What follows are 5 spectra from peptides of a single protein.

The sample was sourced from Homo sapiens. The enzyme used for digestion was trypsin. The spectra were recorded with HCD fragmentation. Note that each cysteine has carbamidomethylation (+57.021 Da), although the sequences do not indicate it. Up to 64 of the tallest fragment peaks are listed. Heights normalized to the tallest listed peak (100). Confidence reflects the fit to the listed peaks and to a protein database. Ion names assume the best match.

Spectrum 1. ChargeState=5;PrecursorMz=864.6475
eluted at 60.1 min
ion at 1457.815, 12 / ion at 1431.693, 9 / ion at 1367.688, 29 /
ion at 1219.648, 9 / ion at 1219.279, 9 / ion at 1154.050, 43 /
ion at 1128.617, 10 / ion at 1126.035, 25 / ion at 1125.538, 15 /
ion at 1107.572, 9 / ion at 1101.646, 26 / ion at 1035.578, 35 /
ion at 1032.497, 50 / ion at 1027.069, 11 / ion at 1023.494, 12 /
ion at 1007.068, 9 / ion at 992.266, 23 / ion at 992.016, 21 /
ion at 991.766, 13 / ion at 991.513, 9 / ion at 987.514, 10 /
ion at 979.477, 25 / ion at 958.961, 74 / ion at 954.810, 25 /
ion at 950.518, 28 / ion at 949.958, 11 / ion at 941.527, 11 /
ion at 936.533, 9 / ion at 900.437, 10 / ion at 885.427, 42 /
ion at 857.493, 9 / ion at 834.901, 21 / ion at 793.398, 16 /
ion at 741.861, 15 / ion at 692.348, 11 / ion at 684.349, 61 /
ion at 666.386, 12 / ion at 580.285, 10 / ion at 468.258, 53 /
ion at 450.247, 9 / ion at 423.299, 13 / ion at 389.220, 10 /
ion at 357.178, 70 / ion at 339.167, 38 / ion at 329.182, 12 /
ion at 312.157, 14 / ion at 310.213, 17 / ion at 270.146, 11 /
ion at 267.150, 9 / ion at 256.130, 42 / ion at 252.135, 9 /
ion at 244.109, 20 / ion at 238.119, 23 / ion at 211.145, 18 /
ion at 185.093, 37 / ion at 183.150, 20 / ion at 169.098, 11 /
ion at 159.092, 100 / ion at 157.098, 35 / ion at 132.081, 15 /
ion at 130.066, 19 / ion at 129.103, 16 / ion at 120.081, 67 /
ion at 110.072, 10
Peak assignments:
468.258: y4
692.348: y6
793.398: y7
979.477: y8
1107.572: y9
1367.688: y11
684.349: y11++
741.861: y12++
834.901: y13++
885.427: y14++
958.961: y15++
1032.497: y16++
1125.538: y17++
1154.050: y18++
1431.693: y23++
954.810: y23+++
185.093: b2
256.130: b3
357.178: b4
666.386: b7
1457.815: b14
950.518: b18++
1007.068: b19++
1035.578: b20++
1128.617: b21++
129.103: y1-H2O
267.150: y2-NH3
450.247: y4-H2O
949.958: y15-H2O++
1023.494: y16-H2O++
238.119: b3-H2O
339.167: b4-H2O
941.527: b18-H2O++
1027.069: b20-NH3++
157.098: a2
329.182: a4
169.098: PA internal
183.150: PI-CO internal
211.145: PI internal
244.109: GW internal
252.135: PAT-H2O internal
270.146: PAT internal
310.213: PIV internal
389.220: PYK internal
423.299: PIVL internal
110.072: H immonium
120.081: F immonium
159.092: W immonium
1126.035: y17++ iso1
Sequence: SPATPIVLVKQGHEPPTFIGWFFTWDPYKWTSHPSHK
Conf.: 99%

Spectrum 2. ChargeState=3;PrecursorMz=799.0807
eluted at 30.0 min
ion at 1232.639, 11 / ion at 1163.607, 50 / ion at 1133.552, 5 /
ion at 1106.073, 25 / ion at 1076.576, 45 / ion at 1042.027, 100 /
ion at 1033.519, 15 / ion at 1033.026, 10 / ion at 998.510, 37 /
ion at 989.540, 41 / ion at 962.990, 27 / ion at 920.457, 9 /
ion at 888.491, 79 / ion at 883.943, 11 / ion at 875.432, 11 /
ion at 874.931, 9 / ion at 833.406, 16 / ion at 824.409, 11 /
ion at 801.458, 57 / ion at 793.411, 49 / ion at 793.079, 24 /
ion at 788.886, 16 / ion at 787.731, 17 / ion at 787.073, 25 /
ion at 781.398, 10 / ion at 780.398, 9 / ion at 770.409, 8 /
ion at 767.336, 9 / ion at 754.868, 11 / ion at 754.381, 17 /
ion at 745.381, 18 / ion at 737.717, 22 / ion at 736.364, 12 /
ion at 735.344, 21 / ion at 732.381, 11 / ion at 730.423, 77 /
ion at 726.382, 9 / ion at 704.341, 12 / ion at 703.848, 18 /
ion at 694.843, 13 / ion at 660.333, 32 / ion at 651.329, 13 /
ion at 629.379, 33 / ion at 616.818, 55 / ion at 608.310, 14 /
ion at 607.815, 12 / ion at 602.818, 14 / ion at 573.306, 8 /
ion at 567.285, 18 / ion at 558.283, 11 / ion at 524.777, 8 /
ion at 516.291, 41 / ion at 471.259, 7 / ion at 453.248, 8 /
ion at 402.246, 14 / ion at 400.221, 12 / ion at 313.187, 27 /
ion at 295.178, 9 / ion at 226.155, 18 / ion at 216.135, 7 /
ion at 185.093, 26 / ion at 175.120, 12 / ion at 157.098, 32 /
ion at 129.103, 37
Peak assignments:
175.120: y1
402.246: y4
516.291: y5
629.379: y6
730.423: y7
801.458: y8
888.491: y9
989.540: y10
1076.576: y11
1163.607: y12
962.990: y20++
998.510: y21++
1042.027: y22++
1106.073: y23++
737.717: y23+++
185.093: b2
313.187: b3
157.098: b3++
400.221: b4
471.259: b5
1133.552: b12
567.285: b12++
1232.639: b13
616.818: b13++
660.333: b14++
703.848: b15++
754.381: b16++
833.406: b18++
883.943: b19++
573.306: y12-H2O++
1033.026: y22-H2O++
1033.519: y22-NH3++
295.178: b3-H2O
453.248: b5-H2O
558.283: b12-H2O++
607.815: b13-H2O++
608.310: b13-NH3++
651.329: b14-H2O++
694.843: b15-H2O++
788.886: b17-H2O++
824.409: b18-H2O++
874.931: b19-H2O++
793.079: precursor-H2O+++
793.411: precursor-NH3+++
216.135: KS internal
226.155: PK internal
875.432: b19-H2O++ iso1
Sequence: SPKSAGSRTSSSVSSTSATINGGLR
Conf.: 99%

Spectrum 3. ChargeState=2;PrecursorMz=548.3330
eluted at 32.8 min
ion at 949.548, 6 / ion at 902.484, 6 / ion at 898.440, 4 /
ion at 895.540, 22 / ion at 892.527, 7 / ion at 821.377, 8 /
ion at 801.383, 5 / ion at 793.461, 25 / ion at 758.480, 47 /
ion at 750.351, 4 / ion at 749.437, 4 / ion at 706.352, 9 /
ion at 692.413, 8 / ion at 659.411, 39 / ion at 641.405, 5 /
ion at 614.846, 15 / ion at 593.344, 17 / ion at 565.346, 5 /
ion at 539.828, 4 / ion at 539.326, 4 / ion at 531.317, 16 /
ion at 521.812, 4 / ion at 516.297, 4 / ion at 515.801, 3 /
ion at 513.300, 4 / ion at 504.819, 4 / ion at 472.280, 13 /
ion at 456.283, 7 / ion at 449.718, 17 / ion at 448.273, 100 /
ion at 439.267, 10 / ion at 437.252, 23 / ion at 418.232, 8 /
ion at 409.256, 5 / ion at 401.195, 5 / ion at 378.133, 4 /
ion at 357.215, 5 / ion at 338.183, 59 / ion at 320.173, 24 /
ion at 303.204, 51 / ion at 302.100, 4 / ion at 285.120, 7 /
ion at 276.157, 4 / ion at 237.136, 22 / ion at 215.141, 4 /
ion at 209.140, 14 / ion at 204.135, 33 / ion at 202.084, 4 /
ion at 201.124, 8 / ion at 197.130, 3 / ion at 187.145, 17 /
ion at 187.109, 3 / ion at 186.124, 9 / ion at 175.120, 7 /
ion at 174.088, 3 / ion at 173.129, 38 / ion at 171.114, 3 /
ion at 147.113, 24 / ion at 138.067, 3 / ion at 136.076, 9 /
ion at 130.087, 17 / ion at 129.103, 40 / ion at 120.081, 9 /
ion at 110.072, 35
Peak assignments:
147.113: y1
204.135: y2
303.204: y3
418.232: y4
531.317: y5
659.411: y6
758.480: y7
895.540: y8
448.273: y8++
504.819: y9++
201.124: b2
338.183: b3
437.252: b4
565.346: b5
793.461: b7
892.527: b8
949.548: b9
129.103: y1-H2O
130.087: y1-NH3
186.124: y2-H2O
187.109: y2-NH3
513.300: y5-H2O
641.405: y6-H2O
439.267: y8-H2O++
320.173: b3-H2O
173.129: a2
409.256: a4
539.326: precursor-H2O++
209.140: HV-CO internal
237.136: HV internal
357.215: KLD internal
456.283: VKLD internal
110.072: H immonium
539.828: precursor-H2O++ iso1
Sequence: SIHVKLDVGK
Conf.: 99%

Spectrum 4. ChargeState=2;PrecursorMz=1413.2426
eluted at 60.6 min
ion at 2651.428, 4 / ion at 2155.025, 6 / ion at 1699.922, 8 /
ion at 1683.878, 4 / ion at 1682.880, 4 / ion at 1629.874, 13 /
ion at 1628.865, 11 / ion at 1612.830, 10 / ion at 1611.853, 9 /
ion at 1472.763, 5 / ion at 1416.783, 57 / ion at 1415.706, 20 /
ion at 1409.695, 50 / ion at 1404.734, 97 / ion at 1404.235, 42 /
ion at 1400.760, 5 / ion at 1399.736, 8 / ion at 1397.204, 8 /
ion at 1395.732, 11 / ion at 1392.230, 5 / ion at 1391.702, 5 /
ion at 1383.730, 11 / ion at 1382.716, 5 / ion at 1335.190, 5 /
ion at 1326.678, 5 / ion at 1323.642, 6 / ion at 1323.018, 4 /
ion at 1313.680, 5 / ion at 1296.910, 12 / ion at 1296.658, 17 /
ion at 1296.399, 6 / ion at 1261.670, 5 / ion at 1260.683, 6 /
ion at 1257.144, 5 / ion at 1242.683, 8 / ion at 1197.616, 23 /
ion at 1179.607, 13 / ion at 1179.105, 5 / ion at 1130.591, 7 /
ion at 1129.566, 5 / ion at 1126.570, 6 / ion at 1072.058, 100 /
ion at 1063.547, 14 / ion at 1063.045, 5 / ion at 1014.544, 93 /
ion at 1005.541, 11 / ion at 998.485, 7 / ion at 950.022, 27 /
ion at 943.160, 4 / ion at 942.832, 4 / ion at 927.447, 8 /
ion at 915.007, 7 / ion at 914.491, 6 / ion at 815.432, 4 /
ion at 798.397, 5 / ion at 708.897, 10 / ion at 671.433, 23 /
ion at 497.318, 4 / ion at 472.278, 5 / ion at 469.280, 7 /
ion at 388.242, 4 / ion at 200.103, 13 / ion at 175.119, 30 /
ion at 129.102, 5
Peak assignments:
175.119: y1
388.242: y3
671.433: y6
1416.783: y12
1628.865: y14
950.022: y17++
1014.544: y18++
1072.058: y19++
1129.566: y20++
1179.105: y21++
1257.144: y23++
1313.680: y24++
200.103: b2
469.280: b5
798.397: b8
927.447: b9
998.485: b10
1126.570: b11
1197.616: b12
1409.695: b14
2155.025: b20
1611.853: y14-NH3
1682.880: y15-NH3
1005.541: y18-H2O++
1063.045: y19-H2O++
1063.547: y19-NH3++
1179.607: b12-H2O
1404.235: precursor-H2O++
1404.734: precursor-NH3++
1629.874: y14 iso1
1683.878: y15-NH3 iso1
Sequence: AQIGVVDDEAKAPDLMQIMEAVLGRR
Conf.: 99%

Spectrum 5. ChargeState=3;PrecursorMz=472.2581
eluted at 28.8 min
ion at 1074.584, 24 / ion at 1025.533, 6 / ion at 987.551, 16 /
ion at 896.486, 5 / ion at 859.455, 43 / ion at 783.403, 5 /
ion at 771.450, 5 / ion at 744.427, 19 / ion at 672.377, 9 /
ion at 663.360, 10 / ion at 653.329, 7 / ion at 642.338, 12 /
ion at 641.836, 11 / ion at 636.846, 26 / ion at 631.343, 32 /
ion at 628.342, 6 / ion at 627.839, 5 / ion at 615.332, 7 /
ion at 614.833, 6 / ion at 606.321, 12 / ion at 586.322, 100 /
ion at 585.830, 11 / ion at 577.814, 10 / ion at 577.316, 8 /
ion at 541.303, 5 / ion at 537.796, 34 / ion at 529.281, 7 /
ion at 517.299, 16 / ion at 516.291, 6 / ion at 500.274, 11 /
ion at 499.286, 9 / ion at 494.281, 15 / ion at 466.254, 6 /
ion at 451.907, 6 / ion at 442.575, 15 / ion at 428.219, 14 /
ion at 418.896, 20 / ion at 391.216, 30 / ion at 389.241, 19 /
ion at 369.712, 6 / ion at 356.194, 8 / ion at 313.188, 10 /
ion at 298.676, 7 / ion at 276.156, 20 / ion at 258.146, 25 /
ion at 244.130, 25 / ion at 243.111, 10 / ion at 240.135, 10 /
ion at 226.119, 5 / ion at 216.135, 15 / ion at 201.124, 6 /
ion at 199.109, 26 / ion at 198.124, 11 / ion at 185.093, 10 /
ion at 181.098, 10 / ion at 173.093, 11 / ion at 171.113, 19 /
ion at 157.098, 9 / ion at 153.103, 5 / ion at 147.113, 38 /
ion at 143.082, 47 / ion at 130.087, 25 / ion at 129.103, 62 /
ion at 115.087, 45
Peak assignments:
147.113: y1
276.156: y2
389.241: y3
517.299: y4
631.343: y5
744.427: y6
859.455: y7
987.551: y8
494.281: y8++
1074.584: y9
537.796: y9++
586.322: y10++
391.216: y10+++
636.846: y11++
143.082: b2
244.130: b3
428.219: b5
129.103: y1-H2O
130.087: y1-NH3
258.146: y2-H2O
499.286: y4-H2O
500.274: y4-NH3
529.281: y9-NH3++
577.316: y10-H2O++
577.814: y10-NH3++
627.839: y11-H2O++
663.360: y12-H2O++
226.119: b3-H2O
653.329: b7-H2O
115.087: a2
216.135: a3
466.254: precursor-H2O+++
157.098: PS-CO internal
171.113: TP-CO internal
173.093: AT internal
181.098: TP-H2O internal
185.093: PS internal
199.109: TP internal
243.111: NQ internal
313.188: PSK internal
356.194: INQ internal
541.303: PSKDI internal
628.342: y11-H2O++ iso1
Sequence: AATPSKDINQLQ[Deamidated]K
Conf.: 99%

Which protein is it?
Villin-like protein (VILL, O15195).

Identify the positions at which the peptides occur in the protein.
AQIGVVDDEAKAPDLMQIMEAVLGRR (205-230), AATPSKDINQLQK (236-248), SIHVKLDVGK (363-372), SPATPIVLVKQGHEPPTFIGWFFTWDPYKWTSHPSHK (681-717), SPKSAGSRTSSSVSSTSATINGGLR (773-797).

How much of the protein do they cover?
The peptides include 111 of the 856 residues of the protein (13%).